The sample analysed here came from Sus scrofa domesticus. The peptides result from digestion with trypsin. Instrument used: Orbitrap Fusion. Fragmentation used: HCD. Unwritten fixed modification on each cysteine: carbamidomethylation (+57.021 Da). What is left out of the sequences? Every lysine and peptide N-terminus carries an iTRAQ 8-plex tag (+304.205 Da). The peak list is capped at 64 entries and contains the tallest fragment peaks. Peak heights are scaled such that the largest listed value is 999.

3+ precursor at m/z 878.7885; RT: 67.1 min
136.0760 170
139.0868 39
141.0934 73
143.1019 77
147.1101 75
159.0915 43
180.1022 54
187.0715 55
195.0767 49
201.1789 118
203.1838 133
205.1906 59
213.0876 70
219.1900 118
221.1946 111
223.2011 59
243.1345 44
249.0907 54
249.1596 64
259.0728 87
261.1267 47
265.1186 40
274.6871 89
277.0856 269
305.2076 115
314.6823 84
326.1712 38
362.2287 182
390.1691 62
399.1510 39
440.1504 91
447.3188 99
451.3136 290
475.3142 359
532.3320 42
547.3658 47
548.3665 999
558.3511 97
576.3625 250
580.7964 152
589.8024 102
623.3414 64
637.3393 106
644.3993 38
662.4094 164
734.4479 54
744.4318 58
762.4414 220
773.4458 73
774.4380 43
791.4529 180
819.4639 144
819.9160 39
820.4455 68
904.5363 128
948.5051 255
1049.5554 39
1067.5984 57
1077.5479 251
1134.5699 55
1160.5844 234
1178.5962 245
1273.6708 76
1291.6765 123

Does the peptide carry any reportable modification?
Yes: oxidation on M10.

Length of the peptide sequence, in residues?
It contains 17 residues.

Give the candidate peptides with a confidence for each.
GITWGEETLM(ox)EYLENPK
Confidence in the match: 99%
Lower-ranked matches: -

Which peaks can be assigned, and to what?
136.0760 is Y immonium; 159.0915 is W immonium; 187.0715 is GE internal; 243.1345 is LE internal; 249.0907 is M(ox)E-CO internal; 259.0728 is M(ox)E-H2O internal; 261.1267 is LM(ox) internal; 274.6871 is y2++; 277.0856 is M(ox)E internal; 362.2287 is b1; 390.1691 is LM(ox)E internal; 447.3188 is a2; 451.3136 is y1; 475.3142 is b2; 548.3665 is y2; 558.3511 is b3-H2O; 576.3625 is b3; 644.3993 is y3-H2O; 662.4094 is y3; 734.4479 is a4; 744.4318 is b4-H2O; 762.4414 is b4; 773.4458 is y4-H2O; 791.4529 is y4; 819.4639 is b5; 904.5363 is y5; 948.5051 is b6; 1049.5554 is a7; 1067.5984 is y6; 1077.5479 is b7; 1160.5844 is b8-H2O; 1178.5962 is b8; 1273.6708 is b9-H2O; 1291.6765 is b9

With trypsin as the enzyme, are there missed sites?
None present.

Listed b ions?
b1, b2, b3, b4, b5, b6, b7, b8 and b9.

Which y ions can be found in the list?
y1, y2, y3, y4, y5 and y6.